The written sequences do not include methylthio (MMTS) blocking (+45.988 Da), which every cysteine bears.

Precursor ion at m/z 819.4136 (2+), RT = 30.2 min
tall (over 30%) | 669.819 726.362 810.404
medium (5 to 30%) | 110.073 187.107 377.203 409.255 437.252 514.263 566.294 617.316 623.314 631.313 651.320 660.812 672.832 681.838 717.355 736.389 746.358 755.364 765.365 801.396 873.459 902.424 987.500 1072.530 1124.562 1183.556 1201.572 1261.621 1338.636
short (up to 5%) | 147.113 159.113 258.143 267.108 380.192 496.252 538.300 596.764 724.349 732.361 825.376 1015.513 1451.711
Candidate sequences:
1. SVLHEGLHNHHTEK [secure]
Modified residues: none
Chemical formula: C70H108N24O22
Theoretical neutral mass: 1636.8070 Da
Precursor error: +3.4 ppm
Share of listed intensity explained: 89%
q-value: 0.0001
Peptide ends: one end was not made by the enzyme
Order not shown by the fragments: S1-V2
Peak labels: 110.073 is immonium H, 147.113 is y(1)+, 159.113 is a(2)+, 187.107 is b(2)+, 258.143 is y(2)-H2O+, 267.108 is internal HE, 377.203 is y(3)+, 380.192 is internal LHE, 409.255 is a(4)+, 437.252 is b(4)+, 496.252 is y(4)-H2O+, 514.263 is y(4)+, 538.300 is a(5)+, 566.294 is b(5)+, 623.314 is b(6)+, 631.313 is b(11)++, 651.320 is y(5)+, 660.812 is y(11)-H2O++, 669.819 is y(11)++, 672.832 is b(12)-H2O++, 681.838 is b(12)++, 717.355 is y(12)-H2O++, 726.362 is y(12)++, 746.358 is b(13)++, 765.365 is y(6)+, 810.404 is parent-H2O++, 873.459 is b(8)+, 902.424 is y(7)+, 987.500 is b(9)+, 1015.513 is y(8)+, 1072.530 is y(9)+, 1124.562 is b(10)+, 1183.556 is y(10)-H2O+, 1201.572 is y(10)+, 1261.621 is b(11)+, 1338.636 is y(11)+, 1451.711 is y(12)+

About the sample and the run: The peptides result from digestion with trypsin. Instrument: LTQ Orbitrap Elite.